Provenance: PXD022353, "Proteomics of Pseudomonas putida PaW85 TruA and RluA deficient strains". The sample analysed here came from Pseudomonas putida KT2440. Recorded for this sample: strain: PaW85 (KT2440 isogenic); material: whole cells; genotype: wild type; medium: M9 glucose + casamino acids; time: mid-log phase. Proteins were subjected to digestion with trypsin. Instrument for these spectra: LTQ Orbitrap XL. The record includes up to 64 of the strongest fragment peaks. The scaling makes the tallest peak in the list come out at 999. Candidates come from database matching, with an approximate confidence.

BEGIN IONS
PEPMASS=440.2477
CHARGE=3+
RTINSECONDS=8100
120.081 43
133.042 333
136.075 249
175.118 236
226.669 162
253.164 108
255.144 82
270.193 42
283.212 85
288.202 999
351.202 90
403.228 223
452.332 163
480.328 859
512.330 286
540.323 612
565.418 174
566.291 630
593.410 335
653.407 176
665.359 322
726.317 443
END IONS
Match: IRPLIC[Carbamidomethyl]YDLR
Conf.: 0.99
Also possible: n/a
Mass error: -1.1 ppm | Share of listed intensity explained: 72% | Cleavages seen: 7 of 9 | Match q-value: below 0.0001 | Order not shown by the fragments: I1-R2, P3-L4
Annotated peaks: imm(C(cam)) = 133.042, imm(Y) = 136.075, y1 = 175.118, b2-NH3 = 253.164, b2 = 270.193, y2 = 288.202, y3 = 403.228, a4 = 452.332, b4 = 480.328, a5 = 565.418, y4 = 566.291, b5 = 593.410, y5 = 726.317